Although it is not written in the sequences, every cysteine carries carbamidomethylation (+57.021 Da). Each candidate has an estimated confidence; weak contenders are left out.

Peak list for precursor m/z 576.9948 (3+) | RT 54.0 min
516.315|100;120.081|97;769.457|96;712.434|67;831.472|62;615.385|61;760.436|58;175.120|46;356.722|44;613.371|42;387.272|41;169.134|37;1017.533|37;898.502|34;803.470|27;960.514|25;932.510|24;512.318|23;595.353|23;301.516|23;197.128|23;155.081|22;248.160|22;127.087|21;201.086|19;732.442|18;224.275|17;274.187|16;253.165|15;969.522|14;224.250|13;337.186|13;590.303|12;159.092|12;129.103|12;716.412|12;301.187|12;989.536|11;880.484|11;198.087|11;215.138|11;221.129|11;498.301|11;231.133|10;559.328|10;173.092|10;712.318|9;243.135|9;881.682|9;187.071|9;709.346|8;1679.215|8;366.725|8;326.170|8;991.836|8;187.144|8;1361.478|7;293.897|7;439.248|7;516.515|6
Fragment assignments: 175.120 = y1 +R, 274.187 = y2 +V, 387.272 = y3 +L, 516.315 = y4 +E, 615.385 = y5 +V, 712.434 = y6 +P, 356.722 = y6++, 769.457 = y7 +G, 898.502 = y8 +E, 512.318 = b4, 613.371 = b5 +T, 760.436 = b6 +F, 831.472 = b7 +A, 960.514 = b8 +E, 1017.533 = b9 +G, 498.301 = y4-H2O, 880.484 = y8-H2O, 253.165 = b2-NH3, 127.087 = b2-NH3++, 595.353 = b5-H2O, 732.442 = a6, 989.536 = a9, 155.081 = int GP, 169.134 = int PV-CO, 173.092 = int AE-CO, 187.071 = int EG, 197.128 = int PV, 201.086 = int AE, 215.138 = int LE-CO, 243.135 = int LE, 326.170 = int PVE, 120.081 = immonium F
Sequence: IRLETFAEGPVELVR, probability 0.99
Modified residues: none | Theoretical neutral mass: 1727.9570 Da | Precursor mass error: +3.2 ppm | Matched intensity: 76% | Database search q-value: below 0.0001 | Source protein: Pyruvate kinase (pyk, A0ABY6IF33) | Position in protein: 72-86 | Taxon: Streptomyces peucetius | Measured neutral mass: 1727.963 Da | Order not shown by the fragments: I1-E4

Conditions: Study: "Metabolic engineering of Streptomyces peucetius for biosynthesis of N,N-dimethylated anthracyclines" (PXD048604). The sample originates from Streptomyces peucetius subsp. caesius. Cleaved with trypsin. Note that the data were acquired on Q Exactive HF with HCD fragmentation.